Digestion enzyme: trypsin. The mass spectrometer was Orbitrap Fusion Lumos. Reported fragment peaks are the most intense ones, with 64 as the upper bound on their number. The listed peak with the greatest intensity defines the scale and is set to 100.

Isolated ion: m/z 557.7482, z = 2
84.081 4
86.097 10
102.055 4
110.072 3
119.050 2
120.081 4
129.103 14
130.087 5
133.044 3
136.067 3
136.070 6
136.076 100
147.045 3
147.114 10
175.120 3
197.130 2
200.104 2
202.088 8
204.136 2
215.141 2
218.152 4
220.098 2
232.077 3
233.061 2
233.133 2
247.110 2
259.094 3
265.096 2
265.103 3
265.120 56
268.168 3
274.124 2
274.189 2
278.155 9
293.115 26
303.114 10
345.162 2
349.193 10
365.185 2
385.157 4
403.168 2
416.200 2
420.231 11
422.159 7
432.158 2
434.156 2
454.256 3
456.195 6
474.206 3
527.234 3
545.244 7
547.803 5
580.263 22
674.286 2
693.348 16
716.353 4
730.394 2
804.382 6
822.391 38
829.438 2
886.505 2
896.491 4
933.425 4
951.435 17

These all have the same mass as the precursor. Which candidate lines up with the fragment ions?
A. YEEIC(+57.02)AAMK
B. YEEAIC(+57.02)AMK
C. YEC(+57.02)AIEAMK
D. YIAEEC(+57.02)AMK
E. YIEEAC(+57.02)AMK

A fits best. For the b and y ions, the match counts are 10 for A, 8 for B, 6 for C, 4 for D and 5 for E.

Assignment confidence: very strong, 99%
What each peak is: K-NH3 immonium = 84.081; L/I immonium = 86.097; E immonium = 102.055; y1-H2O = 129.103; y1-NH3 = 130.087; C(cam) immonium = 133.044; Y immonium = 136.076; y1 = 147.114; int C(+57.02)A = 232.077; int EE = 259.094; a2 = 265.120; int IC(+57.02) = 274.124; y2 = 278.155; b2 = 293.115; int C(+57.02)AA = 303.114; int IC(+57.02)A = 345.162; y3 = 349.193; int EIC(+57.02)-H2O = 385.157; int EIC(+57.02) = 403.168; int IC(+57.02)AA = 416.200; y4 = 420.231; b3 = 422.159; int C(+57.02)AAM = 434.156; int EIC(+57.02)A = 474.206; y5 = 580.263; y6 = 693.348; y7-H2O = 804.382; y7 = 822.391; y8-H2O = 933.425; y8 = 951.435